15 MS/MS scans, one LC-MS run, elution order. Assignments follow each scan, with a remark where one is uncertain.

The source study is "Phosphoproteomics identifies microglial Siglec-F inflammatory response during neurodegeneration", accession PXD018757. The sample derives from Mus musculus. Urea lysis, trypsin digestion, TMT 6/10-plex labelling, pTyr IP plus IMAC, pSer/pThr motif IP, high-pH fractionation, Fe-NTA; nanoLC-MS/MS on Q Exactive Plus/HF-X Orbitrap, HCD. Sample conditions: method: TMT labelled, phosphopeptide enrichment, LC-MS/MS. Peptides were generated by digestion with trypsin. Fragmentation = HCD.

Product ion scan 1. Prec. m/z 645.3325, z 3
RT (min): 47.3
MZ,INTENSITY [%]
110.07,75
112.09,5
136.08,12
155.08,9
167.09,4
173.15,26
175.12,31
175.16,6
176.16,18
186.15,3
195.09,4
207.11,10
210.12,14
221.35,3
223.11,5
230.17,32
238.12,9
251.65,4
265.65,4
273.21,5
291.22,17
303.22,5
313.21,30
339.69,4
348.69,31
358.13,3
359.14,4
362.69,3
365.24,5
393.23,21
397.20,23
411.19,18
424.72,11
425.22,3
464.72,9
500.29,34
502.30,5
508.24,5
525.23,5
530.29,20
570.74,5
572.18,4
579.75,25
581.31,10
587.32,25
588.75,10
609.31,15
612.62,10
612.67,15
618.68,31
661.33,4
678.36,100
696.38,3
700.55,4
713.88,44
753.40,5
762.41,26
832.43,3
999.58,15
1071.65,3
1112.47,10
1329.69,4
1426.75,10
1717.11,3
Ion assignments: 175.12 = y1, 999.58 = y7, 500.29 = y7++, 1329.69 = y11, 1426.75 = y12, 713.88 = y12++, 762.41 = y13++, 411.19 = b1, 508.24 = b2, 753.40 = y13-H2O++, 612.67 = p-H3PO4+++, 525.23 = PPGSGE internal, 112.09 = Imm-R-NH3, 230.17 = tag ion
Top candidate: [+229.1629]-T[+79.9663]PPGSGEPPK[+229.1629]SGER
How sure: 0.90
Monoisotopic mass: 1932.9712 Da
Cleavages seen: 5 of 13

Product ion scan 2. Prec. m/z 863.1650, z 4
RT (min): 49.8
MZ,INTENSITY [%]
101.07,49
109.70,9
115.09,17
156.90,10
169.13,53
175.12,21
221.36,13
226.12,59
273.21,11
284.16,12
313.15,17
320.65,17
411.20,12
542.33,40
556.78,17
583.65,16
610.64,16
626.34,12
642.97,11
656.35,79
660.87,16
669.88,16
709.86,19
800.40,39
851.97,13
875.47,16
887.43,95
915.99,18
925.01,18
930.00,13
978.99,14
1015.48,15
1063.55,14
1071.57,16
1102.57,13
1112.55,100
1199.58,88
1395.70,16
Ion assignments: 175.12 = y1, 656.35 = y5, 800.40 = y7, 887.43 = y8, 1112.55 = y10, 556.78 = y10++, 1199.58 = y11, 1395.70 = y13, 320.65 = b3++, 642.97 = b14+++, 542.33 = b3-H3PO4, 709.86 = b10-H3PO4++, 978.99 = b15-H3PO4++, 226.12 = PQ internal, 284.16 = PVS internal, 313.15 = PSQ internal, 411.20 = PQGQ internal, 101.07 = Imm-Q
Top candidate: [+229.1629]-SRS[+79.9663]PSQQRLS[+79.9663]PQGQQPVSPQSGSPQQQR
How sure: 0.45
Runners-up: [+229.1629]-SRS[+79.9663]PS[+79.9663]QQRLSPQGQQPVSPQSGSPQQQR, probability 0.20; [+229.1629]-S[+79.9663]RSPSQQRLS[+79.9663]PQGQQPVSPQSGSPQQQR, probability 0.15; [+229.1629]-S[+79.9663]RSPS[+79.9663]QQRLSPQGQQPVSPQSGSPQQQR, probability 0.05

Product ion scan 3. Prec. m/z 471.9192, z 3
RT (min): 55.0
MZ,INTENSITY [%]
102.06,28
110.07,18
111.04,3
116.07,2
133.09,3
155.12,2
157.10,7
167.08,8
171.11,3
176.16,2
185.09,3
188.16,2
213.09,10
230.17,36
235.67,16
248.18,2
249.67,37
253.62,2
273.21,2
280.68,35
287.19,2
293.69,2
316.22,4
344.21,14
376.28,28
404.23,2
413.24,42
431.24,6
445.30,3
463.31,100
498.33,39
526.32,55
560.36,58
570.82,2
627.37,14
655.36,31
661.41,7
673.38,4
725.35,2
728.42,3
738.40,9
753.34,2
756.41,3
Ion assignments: 376.28 = y1, 463.31 = y2, 560.36 = y3, 280.68 = y3++, 661.41 = y4, 287.19 = b1, 344.21 = b2, 753.34 = b5, 445.30 = y2-H2O, 413.24 = b3-H3PO4, 526.32 = b4-H3PO4, 655.36 = b5-H3PO4, 756.41 = b6-H3PO4, 316.22 = a2, 725.35 = a5, 157.10 = PS-CO internal, 167.08 = PS-H2O internal, 185.09 = PS internal, 102.06 = Imm-E, 230.17 = tag ion
Top candidate: [+229.1629]-GGS[+79.9663]LETPSK[+229.1629]
How sure: 0.99
Monoisotopic mass: 1412.7318 Da
Cleavages seen: 6 of 8

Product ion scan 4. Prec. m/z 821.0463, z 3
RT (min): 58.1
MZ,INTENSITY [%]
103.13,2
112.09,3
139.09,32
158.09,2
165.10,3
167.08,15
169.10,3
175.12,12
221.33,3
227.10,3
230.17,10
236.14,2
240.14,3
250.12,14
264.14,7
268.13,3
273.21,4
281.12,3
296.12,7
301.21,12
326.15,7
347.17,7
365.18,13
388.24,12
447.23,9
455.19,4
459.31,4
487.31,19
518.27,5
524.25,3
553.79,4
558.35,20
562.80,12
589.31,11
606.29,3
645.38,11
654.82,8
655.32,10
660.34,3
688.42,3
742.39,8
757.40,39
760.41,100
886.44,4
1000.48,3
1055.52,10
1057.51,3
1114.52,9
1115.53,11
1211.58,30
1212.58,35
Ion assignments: 175.12 = y1, 447.23 = y4, 518.27 = y5, 589.31 = y6, 660.34 = y7, 757.40 = y8, 886.44 = y9, 1000.48 = y10, 1057.51 = y11, 1114.52 = y12, 1211.58 = y13, 606.29 = y13++, 654.82 = y14++, 301.21 = b1, 388.24 = b2, 487.31 = b3, 558.35 = b4, 645.38 = b5, 760.41 = b6, 158.09 = y1-NH3, 742.39 = b6-H2O, 1055.52 = b9-H3PO4, 273.21 = a1, 459.31 = a3, 169.10 = PA internal, 227.10 = PE internal, 240.14 = PAA internal, 326.15 = PGGN internal, 455.19 = PGGNE internal, 112.09 = Imm-R-NH3, 230.17 = tag ion, 655.32 = y14++ iso1, 1115.53 = y12 iso1, 1212.58 = y13 iso1
Top candidate: [+229.1629]-ASVASDPES[+79.9663]PPGGNEPAAASGQR
How sure: 0.99
Monoisotopic mass: 2460.1121 Da
Cleavages seen: 18 of 22

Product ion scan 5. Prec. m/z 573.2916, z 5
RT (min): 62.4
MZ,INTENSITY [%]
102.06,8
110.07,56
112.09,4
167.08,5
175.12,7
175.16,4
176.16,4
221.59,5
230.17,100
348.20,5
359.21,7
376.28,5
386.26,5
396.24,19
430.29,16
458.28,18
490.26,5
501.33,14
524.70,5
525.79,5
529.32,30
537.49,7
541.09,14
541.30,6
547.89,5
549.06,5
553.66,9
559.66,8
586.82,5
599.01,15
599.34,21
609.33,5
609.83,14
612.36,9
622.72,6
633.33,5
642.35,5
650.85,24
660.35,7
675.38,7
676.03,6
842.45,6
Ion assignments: 376.28 = y1, 396.24 = y4++, 359.21 = b1, 458.28 = b2, 529.32 = b3, 675.38 = y3-NH3, 609.33 = y8-H3PO4++, 612.36 = b4-CH4SO, 842.45 = b6-CH4SO, 430.29 = a2, 501.33 = a3, 102.06 = Imm-E, 110.07 = Imm-H, 112.09 = Imm-R-NH3, 230.17 = tag ion
Top candidate: [+229.1629]-EVAM[+15.9949]TEHK[+229.1629]M[+15.9949]S[+79.9663]VEEVC[+57.0215]RK[+229.1629]
How sure: 0.60
Runners-up: [+229.1629]-EVAM[+15.9949]T[+79.9663]EHK[+229.1629]M[+15.9949]SVEEVC[+57.0215]RK[+229.1629], probability 0.30

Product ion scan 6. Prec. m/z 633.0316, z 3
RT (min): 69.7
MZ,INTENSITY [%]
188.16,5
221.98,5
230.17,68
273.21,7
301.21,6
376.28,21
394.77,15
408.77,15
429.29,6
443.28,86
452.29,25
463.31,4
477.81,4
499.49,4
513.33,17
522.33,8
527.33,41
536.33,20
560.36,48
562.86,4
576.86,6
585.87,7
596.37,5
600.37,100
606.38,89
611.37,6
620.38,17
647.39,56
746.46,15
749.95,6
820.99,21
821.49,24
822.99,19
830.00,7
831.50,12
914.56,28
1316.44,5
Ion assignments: 376.28 = y1, 463.31 = y2, 560.36 = y3, 647.39 = y4, 746.46 = y5, 914.56 = y7, 301.21 = b1, 408.77 = b4++, 749.95 = y11-H3PO4++, 443.28 = b5-H3PO4++, 527.33 = b7-H3PO4++, 576.86 = b8-H3PO4++, 620.38 = b9-H3PO4++, 273.21 = a1, 600.37 = p-H3PO4+++, 230.17 = tag ion
Top candidate: [+229.1629]-AGTK[+229.1629]S[+79.9663]PAVSPSK[+229.1629]
How sure: 0.98
Monoisotopic mass: 1896.0690 Da
Cleavages seen: 8 of 11

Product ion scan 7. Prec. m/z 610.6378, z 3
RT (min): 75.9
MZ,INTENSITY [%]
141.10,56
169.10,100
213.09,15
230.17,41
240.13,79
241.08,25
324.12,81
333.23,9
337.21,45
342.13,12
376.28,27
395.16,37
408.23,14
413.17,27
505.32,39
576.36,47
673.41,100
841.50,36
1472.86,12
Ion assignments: 376.28 = y1, 505.32 = y2, 576.36 = y3, 673.41 = y4, 337.21 = y4++, 841.50 = y6, 241.08 = b2-H3PO4, 342.13 = b3-H3PO4, 413.17 = b4-H3PO4, 141.10 = AP-CO internal, 169.10 = AP internal, 240.13 = APA internal, 408.23 = PAAPA internal, 230.17 = tag ion
Top candidate: [+42.0106]-S[+79.9663]ETAPAAPAAPAPAEK[+229.1629]
How sure: 0.70
Runners-up: [+42.0106]-SET[+79.9663]APAAPAAPAPAEK[+229.1629], probability 0.30

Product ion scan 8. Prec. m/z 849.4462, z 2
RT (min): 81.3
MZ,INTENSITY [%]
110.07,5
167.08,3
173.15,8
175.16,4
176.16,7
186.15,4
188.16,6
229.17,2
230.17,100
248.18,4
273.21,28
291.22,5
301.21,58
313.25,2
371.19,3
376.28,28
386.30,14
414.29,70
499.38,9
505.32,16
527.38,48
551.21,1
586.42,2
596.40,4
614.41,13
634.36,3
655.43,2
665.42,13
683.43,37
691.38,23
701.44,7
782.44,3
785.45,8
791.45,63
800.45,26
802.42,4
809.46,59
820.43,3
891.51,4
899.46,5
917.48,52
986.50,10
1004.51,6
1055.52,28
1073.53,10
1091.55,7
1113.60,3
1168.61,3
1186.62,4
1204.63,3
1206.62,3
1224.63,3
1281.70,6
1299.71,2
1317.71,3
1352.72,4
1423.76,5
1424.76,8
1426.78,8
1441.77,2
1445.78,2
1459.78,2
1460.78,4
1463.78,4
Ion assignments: 376.28 = y1, 505.32 = y2, 634.36 = y3, 691.38 = y4, 820.43 = y5, 917.48 = y6, 301.21 = b1, 414.29 = b2, 527.38 = b3, 614.41 = b4, 802.42 = y5-H2O, 899.46 = y6-H2O, 986.50 = y7-H3PO4, 1073.53 = y8-H3PO4, 1186.62 = y9-H3PO4, 1299.71 = y10-H3PO4, 596.40 = b4-H2O, 683.43 = b5-H3PO4, 1224.63 = b10-H3PO4, 273.21 = a1, 386.30 = a2, 499.38 = a3, 586.42 = a4, 800.45 = p-H3PO4++, 230.17 = tag ion
Top candidate: [+229.1629]-ALLSS[+79.9663]PEGEEK[+229.1629]
How sure: 0.95
Monoisotopic mass: 1696.8690 Da
Cleavages seen: 10 of 10

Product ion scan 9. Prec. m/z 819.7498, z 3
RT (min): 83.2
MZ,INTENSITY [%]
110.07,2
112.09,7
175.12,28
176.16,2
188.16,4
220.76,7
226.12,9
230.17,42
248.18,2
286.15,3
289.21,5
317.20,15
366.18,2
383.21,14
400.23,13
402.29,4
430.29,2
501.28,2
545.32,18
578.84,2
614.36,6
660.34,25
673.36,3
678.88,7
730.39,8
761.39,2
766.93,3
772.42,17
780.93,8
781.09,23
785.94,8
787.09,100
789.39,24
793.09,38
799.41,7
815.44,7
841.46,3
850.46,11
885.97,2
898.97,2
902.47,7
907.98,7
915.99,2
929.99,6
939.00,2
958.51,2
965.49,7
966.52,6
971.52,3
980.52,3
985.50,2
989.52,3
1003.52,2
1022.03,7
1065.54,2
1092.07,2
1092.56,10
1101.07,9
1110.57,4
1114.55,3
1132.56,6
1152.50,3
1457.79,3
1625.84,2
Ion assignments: 175.12 = y1, 400.23 = y3, 501.28 = y4, 673.36 = y6, 730.39 = y7, 317.20 = b1, 430.29 = b2, 545.32 = b3, 660.34 = b4, 789.39 = b5, 902.47 = b6, 1003.52 = b7, 1132.56 = b8, 780.93 = b10++, 286.15 = y2-NH3, 383.21 = y3-NH3, 799.41 = y8-H3PO4, 578.84 = y9-H3PO4++, 614.36 = y10-H3PO4++, 678.88 = y11-H3PO4++, 1457.79 = y12-H3PO4, 785.94 = y13-H3PO4++, 850.46 = y14-H3PO4++, 907.98 = y15-H3PO4++, 965.49 = y16-H3PO4++, 1022.03 = y17-H3PO4++, 985.50 = b7-H2O, 1114.55 = b8-H2O, 772.42 = b10-NH3++, 815.44 = b11-H3PO4++, 929.99 = b14-H3PO4++, 980.52 = b15-H3PO4++, 289.21 = a1, 402.29 = a2, 761.39 = a5, 787.09 = p-H3PO4+++, 226.12 = PQ internal, 112.09 = Imm-R-NH3, 230.17 = tag ion
Top candidate: [+229.1629]-SIDDEITEAK[+229.1629]S[+79.9663]GTATPQR
How sure: 0.99
Monoisotopic mass: 2456.2202 Da
Cleavages seen: 14 of 17

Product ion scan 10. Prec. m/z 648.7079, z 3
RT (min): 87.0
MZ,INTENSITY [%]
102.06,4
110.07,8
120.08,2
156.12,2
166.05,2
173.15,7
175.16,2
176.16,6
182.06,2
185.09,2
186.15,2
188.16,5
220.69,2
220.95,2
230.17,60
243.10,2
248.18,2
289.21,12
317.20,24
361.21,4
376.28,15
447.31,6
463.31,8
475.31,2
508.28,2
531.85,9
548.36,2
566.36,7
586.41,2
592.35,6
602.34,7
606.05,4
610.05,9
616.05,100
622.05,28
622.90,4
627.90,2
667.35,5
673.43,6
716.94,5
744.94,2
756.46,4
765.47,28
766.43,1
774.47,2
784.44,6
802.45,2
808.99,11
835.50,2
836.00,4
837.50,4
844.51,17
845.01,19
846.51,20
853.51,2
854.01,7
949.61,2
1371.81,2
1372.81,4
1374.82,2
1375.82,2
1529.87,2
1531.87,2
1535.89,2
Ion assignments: 376.28 = y1, 463.31 = y2, 592.35 = y3, 949.61 = y4, 475.31 = y4++, 531.85 = y5++, 317.20 = b1, 602.34 = b4, 566.36 = y6-H3PO4++, 622.90 = y7-H3PO4++, 673.43 = y8-H3PO4++, 716.94 = y9-H3PO4++, 765.47 = y10-H3PO4++, 784.44 = b6-H3PO4, 627.90 = b8-H3PO4++, 289.21 = a1, 616.05 = p-H3PO4+++, 185.09 = PS internal, 102.06 = Imm-E, 230.17 = tag ion
Top candidate: [+229.1629]-SPSTIS[+79.9663]LK[+229.1629]ESK[+229.1629]
How sure: 0.99
Monoisotopic mass: 1943.0949 Da
Cleavages seen: 7 of 10

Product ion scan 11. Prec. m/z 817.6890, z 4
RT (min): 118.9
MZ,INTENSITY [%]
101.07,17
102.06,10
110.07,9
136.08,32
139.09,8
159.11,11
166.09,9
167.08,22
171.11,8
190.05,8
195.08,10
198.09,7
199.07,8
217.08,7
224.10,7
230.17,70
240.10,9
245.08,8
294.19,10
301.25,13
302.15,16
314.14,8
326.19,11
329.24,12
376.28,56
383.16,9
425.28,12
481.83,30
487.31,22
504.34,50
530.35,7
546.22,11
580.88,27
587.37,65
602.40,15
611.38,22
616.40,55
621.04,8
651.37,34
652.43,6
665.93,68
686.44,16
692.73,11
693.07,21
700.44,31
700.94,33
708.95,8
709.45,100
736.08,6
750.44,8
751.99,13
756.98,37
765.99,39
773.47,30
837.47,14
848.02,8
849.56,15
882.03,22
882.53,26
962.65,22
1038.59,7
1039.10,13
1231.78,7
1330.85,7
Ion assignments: 376.28 = y1, 504.34 = y2, 651.37 = y3, 326.19 = y3++, 750.44 = y4, 837.47 = y5, 329.24 = b1, 849.56 = b3, 425.28 = b3++, 962.65 = b4, 481.83 = b4++, 530.35 = b5++, 580.88 = b6++, 1231.78 = b7, 616.40 = b7++, 1330.85 = b8, 665.93 = b8++, 709.45 = b9++, 765.99 = b10++, 487.31 = y2-NH3, 587.37 = y3-CH4SO, 294.19 = y3-CH4SO++, 686.44 = y4-CH4SO, 773.47 = y5-CH4SO, 700.44 = b9-H2O++, 756.98 = b10-H2O++, 882.03 = b12-H3PO4++, 1038.59 = b15-H3PO4++, 301.25 = a1, 171.11 = AV internal, 199.07 = TD-H2O internal, 217.08 = TD internal, 245.08 = DE internal, 314.14 = PTD internal, 101.07 = Imm-Q, 102.06 = Imm-E, 136.08 = Imm-Y, 230.17 = tag ion, 700.94 = b9-H2O++ iso1, 882.53 = b12-H3PO4++ iso1, 1039.10 = b15-H3PO4++ iso1
Top candidate: [+229.1629]-VYK[+229.1629]LPTAVSLYS[+79.9663]PTDEQSVM[+15.9949]QK[+229.1629]
How sure: 0.85
Runners-up: [+229.1629]-VYK[+229.1629]LPTAVS[+79.9663]LYSPTDEQSVM[+15.9949]QK[+229.1629], probability 0.15
Monoisotopic mass: 3266.7118 Da
Cleavages seen: 14 of 21

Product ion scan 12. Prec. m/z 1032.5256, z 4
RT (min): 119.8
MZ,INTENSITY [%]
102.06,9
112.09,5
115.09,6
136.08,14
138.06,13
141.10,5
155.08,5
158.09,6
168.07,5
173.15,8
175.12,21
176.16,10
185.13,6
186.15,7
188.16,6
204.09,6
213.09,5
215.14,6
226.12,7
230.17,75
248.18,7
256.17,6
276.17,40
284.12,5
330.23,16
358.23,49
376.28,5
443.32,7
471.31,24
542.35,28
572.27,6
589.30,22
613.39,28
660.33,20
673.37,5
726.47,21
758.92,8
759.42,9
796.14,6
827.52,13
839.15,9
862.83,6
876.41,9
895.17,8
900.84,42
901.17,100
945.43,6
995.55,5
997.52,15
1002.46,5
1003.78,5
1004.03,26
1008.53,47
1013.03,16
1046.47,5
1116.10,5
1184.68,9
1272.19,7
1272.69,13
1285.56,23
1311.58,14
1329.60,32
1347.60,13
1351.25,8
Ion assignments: 175.12 = y1, 276.17 = y2, 589.30 = y5, 660.33 = y6, 876.41 = y8, 358.23 = b1, 471.31 = b2, 542.35 = b3, 613.39 = b4, 726.47 = b5, 827.52 = b6, 1184.68 = b9, 900.84 = b18+++, 158.09 = y1-NH3, 572.27 = y5-NH3, 945.43 = y9-H3PO4, 1046.47 = y10-H3PO4, 1329.60 = y13-H3PO4, 862.83 = y16-H2O++, 330.23 = a1, 443.32 = a2, 155.08 = PG internal, 185.13 = LA internal, 213.09 = DP internal, 215.14 = LT internal, 256.17 = LAA internal, 284.12 = ADP internal, 673.37 = K[+229.1629]EAD internal, 102.06 = Imm-E, 112.09 = Imm-R-NH3, 230.17 = tag ion, 901.17 = b18+++ iso1
Top candidate: [+229.1629]-QLAALTLEDEEEVK[+229.1629]K[+229.1629]EADPGETS[+79.9663]SEAPSETR
How sure: 0.85
Runners-up: [+229.1629]-QLAALTLEDEEEVK[+229.1629]K[+229.1629]EADPGET[+79.9663]SSEAPSETR, probability 0.10
Monoisotopic mass: 4126.0451 Da
Cleavages seen: 13 of 30

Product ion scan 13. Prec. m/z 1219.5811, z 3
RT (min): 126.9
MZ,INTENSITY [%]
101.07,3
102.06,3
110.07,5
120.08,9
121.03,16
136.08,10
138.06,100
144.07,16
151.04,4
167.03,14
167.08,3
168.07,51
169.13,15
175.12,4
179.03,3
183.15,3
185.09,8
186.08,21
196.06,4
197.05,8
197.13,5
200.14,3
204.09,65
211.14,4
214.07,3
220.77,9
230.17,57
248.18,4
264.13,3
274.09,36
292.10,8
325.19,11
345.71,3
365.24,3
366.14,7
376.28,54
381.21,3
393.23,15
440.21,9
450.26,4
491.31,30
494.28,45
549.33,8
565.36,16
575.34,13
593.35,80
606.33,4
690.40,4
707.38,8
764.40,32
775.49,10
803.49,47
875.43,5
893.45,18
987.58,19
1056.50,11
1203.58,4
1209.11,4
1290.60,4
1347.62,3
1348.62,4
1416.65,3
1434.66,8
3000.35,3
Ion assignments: 376.28 = y1, 491.31 = y2, 606.33 = y3, 707.38 = y4, 764.40 = y5, 893.45 = y6, 1056.50 = y7, 1203.58 = y8, 1290.60 = y9, 1347.62 = y10, 1434.66 = y11, 393.23 = b1, 494.28 = b2, 593.35 = b3, 690.40 = b4, 803.49 = b5, 987.58 = b7, 875.43 = y6-H2O, 1416.65 = y11-H2O, 575.34 = b3-H2O, 365.24 = a1, 565.36 = a3, 775.49 = a5, 167.08 = PS-H2O internal, 169.13 = VP-CO internal, 183.15 = PL-CO internal, 185.09 = PS internal, 197.13 = VP internal, 211.14 = PL internal, 325.19 = PVQ internal, 381.21 = PSPV internal, 440.21 = PVQD internal, 101.07 = Imm-Q, 102.06 = Imm-E, 120.08 = Imm-F, 136.08 = Imm-Y, 230.17 = tag ion, 1348.62 = y10 iso1
Top candidate: [+229.1629]-YTVPLPSPVQDSENLS[+79.9663]GESGSFYEGTDDK[+229.1629]
How sure: 0.45
Runners-up: [+229.1629]-YTVPLPSPVQDS[+79.9663]ENLSGESGSFYEGTDDK[+229.1629], probability 0.40; [+229.1629]-YTVPLPS[+79.9663]PVQDSENLSGESGSFYEGTDDK[+229.1629], probability 0.15

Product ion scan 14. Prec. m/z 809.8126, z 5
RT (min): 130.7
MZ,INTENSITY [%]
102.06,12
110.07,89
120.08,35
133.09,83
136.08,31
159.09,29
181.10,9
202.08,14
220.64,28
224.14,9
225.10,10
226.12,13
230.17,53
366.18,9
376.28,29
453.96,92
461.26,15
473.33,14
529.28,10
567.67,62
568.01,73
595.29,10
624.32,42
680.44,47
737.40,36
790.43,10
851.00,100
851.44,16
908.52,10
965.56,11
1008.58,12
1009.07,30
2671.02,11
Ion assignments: 376.28 = y1, 680.44 = y7++, 453.96 = y7+++, 851.00 = y10++, 567.67 = y10+++, 908.52 = y11++, 1008.58 = y13++, 790.43 = y16+++, 461.26 = b3, 624.32 = b4, 737.40 = b5, 202.08 = NS internal, 225.10 = HS internal, 102.06 = Imm-E, 110.07 = Imm-H, 136.08 = Imm-Y, 159.09 = Imm-W, 230.17 = tag ion, 568.01 = y10+++ iso1
Top candidate: [+229.1629]-SGSYLNS[+79.9663]SINSAWSEHSLDPEDIRDELK[+229.1629]K[+229.1629]
How sure: 0.35
Runners-up: [+229.1629]-SGSYLNSS[+79.9663]INSAWSEHSLDPEDIRDELK[+229.1629]K[+229.1629], probability 0.30; [+229.1629]-SGSYLNSSINS[+79.9663]AWSEHSLDPEDIRDELK[+229.1629]K[+229.1629], probability 0.10; [+229.1629]-SGSYLNSSINSAWS[+79.9663]EHSLDPEDIRDELK[+229.1629]K[+229.1629], probability 0.10

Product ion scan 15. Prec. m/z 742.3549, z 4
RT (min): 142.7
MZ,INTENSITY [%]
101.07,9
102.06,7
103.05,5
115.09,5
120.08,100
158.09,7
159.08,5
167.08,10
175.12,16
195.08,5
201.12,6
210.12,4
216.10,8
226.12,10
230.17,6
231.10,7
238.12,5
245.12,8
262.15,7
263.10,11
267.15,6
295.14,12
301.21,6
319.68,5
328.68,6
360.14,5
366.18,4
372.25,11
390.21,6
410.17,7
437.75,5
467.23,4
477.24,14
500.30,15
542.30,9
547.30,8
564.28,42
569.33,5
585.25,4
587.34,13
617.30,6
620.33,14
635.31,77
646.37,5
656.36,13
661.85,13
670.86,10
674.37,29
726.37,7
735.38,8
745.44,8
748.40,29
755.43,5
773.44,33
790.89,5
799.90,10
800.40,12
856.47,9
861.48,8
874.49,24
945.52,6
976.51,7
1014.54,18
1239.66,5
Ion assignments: 175.12 = y1, 262.15 = y2, 390.21 = y3, 477.24 = y4, 564.28 = y5, 635.31 = y6, 748.40 = y7, 861.48 = y8, 976.51 = y9, 301.21 = b1, 372.25 = b2, 500.30 = b3, 587.34 = b4, 674.37 = b5, 773.44 = b6, 874.49 = b7, 945.52 = b8, 158.09 = y1-NH3, 245.12 = y2-NH3, 617.30 = y6-H2O, 569.33 = b4-H2O, 656.36 = b5-H2O, 755.43 = b6-H2O, 856.47 = b7-H2O, 1014.54 = b9-H3PO4, 1239.66 = b11-H3PO4, 646.37 = a5, 745.44 = a6, 159.08 = AS internal, 201.12 = VT internal, 216.10 = QS internal, 226.12 = PQ internal, 231.10 = TE internal, 263.10 = FD internal, 360.14 = TEE internal, 410.17 = FFD internal, 585.25 = PQTEE internal, 101.07 = Imm-Q, 102.06 = Imm-E, 120.08 = Imm-F, 230.17 = tag ion
Top candidate: [+229.1629]-AAQSSVTAS[+79.9663]PQTEEFFDLIASSQSR
How sure: 0.98
Monoisotopic mass: 2965.3909 Da
Cleavages seen: 17 of 24